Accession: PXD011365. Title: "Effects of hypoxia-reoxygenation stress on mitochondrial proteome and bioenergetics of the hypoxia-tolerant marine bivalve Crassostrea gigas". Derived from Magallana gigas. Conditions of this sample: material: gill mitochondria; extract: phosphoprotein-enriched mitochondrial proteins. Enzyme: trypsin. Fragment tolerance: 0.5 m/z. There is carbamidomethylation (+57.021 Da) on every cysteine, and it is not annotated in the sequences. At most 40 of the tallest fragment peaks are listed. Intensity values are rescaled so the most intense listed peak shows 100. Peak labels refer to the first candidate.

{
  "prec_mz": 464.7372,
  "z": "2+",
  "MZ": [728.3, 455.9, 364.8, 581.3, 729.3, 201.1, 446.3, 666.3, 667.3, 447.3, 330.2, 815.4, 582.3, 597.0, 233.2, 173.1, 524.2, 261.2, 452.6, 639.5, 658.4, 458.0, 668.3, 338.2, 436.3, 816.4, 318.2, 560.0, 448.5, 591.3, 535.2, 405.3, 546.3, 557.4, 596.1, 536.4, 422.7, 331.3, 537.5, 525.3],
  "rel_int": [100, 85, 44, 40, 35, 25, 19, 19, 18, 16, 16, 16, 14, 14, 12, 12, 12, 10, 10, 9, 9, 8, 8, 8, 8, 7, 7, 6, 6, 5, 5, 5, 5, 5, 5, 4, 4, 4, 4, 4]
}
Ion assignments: 173.1 [a2]; 201.1 [b2]; 330.2 [b3-H2O]; 338.2 [y2]; 364.8 [y5++]; 405.3 [b4]; 455.9 [precursor-H2O++]; 524.2 [y3]; 525.3 [y3 13C]; 581.3 [y4]; 582.3 [y4 13C]; 591.3 [b5]; 728.3 [y5]; 729.3 [y5 13C]; 815.4 [y6]; 816.4 [y6 13C]
Best match: LSFGWYR
Probability: 99%
Mods: none; Formula: C46H61N11O10; Theoretical neutral mass: 927.4603 Da; Error: -0.5 ppm; Bond coverage: 5 of 6